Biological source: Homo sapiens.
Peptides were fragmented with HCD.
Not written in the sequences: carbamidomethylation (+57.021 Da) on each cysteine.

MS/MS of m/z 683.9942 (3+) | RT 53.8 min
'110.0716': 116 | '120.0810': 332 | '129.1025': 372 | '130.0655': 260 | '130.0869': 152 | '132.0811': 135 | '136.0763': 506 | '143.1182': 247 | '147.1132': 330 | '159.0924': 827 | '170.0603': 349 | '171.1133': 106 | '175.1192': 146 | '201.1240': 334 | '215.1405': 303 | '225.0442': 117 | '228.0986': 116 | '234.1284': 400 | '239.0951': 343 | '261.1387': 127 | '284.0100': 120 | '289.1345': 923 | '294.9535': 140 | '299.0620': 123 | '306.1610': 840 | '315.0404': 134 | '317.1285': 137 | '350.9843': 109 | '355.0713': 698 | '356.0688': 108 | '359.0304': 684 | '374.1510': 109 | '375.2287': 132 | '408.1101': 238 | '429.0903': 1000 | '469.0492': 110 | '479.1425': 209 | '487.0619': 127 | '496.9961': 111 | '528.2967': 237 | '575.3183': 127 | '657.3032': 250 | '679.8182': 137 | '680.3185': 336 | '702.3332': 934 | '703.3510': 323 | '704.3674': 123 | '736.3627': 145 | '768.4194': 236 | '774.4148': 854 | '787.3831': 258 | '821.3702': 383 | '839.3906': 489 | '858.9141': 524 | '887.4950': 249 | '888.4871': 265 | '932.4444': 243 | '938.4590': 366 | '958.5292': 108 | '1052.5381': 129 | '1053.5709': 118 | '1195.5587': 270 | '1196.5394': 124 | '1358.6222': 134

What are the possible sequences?
WFGSTLYEQVHPDDVEK
Assignment confidence: 0.99

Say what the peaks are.
y1 147.1132, y3 375.2287, y6 702.3332, y7 839.3906, y8 938.4590, y10 1195.5587, y11 1358.6222, y11++ 679.8182, y12++ 736.3627, y15++ 858.9141, y16++ 932.4444, y1-H2O 129.1025, y1-NH3 130.0869, y2-NH3++ 130.0655, y7-H2O 821.3702, a2 306.1610, imm. H 110.0716, imm. F 120.0810, imm. Y 136.0763, imm. W 159.0924

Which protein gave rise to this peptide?
Aryl hydrocarbon receptor nuclear translocator 2 (ARNT2, Q9HBZ2), residues 178 to 194.